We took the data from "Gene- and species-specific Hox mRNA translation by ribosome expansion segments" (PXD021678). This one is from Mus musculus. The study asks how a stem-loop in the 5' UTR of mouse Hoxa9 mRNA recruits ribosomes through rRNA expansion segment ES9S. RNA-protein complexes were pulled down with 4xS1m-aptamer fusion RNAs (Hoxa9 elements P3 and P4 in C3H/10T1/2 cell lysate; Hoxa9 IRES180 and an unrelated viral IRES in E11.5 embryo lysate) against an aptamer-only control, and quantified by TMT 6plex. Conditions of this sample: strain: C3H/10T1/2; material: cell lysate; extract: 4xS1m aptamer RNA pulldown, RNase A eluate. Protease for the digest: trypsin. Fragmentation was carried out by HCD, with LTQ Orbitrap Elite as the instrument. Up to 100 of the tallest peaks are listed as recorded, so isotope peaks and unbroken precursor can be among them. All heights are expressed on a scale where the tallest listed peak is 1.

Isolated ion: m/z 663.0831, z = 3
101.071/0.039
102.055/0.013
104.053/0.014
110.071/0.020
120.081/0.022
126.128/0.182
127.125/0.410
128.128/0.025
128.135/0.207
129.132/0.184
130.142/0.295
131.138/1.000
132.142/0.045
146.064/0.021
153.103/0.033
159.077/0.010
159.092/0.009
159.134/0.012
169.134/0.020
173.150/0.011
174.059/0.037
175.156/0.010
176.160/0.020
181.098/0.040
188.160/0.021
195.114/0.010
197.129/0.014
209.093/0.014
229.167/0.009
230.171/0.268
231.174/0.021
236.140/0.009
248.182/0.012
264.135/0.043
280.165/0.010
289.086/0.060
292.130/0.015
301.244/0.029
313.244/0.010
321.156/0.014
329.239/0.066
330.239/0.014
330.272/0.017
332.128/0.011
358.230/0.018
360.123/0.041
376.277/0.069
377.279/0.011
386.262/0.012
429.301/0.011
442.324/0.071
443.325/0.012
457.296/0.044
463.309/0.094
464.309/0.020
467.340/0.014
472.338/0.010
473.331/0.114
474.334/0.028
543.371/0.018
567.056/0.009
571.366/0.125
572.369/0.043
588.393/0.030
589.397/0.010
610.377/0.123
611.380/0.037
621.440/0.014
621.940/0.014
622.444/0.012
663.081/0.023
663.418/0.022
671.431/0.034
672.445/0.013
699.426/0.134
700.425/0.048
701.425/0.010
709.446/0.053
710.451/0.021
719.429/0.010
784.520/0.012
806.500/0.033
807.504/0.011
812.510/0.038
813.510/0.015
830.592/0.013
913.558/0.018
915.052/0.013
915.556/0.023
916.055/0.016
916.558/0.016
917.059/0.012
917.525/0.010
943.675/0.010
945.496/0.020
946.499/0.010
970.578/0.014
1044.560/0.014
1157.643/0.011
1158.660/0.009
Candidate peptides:
1) [+42.0106]-MDALDK[+229.1629]VLK[+229.1629]PK[+229.1629], 99%
Modifications: acetylation on the N-terminus, a TMT 6/10/11-plex tag on K6, a TMT 6/10/11-plex tag on K9 and a TMT 6/10/11-plex tag on K11
Chemical formula: C82[13C]12H162N17[15N]3O23S
Calculated monoisotopic mass: 1986.2156 Da
Precursor mass error: +6.0 ppm
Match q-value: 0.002
Protein: Ribosome production factor 2 homolog (Rpf2, Q9JJ80)
Residues: 1-11
Interpreted peaks:
376.277 y1
473.331 y2
830.592 y3
943.675 y4
472.338 y4^2+
567.056 y9^3+
174.059 b1
289.086 b2
360.123 b3
945.496 b6
1044.560 b7
1157.643 b8
146.064 a1
332.128 a3
663.081 precursor^3+
104.053 imm M
230.171 tag ion
126.128 tag reporter
127.125 tag reporter
128.128 tag reporter
128.135 tag reporter
129.132 tag reporter
130.142 tag reporter
131.138 tag reporter
132.142 tag reporter iso1
231.174 tag ion iso1
377.279 y1 iso1
474.334 y2 iso1
663.418 precursor^3+ iso1
946.499 b6 iso1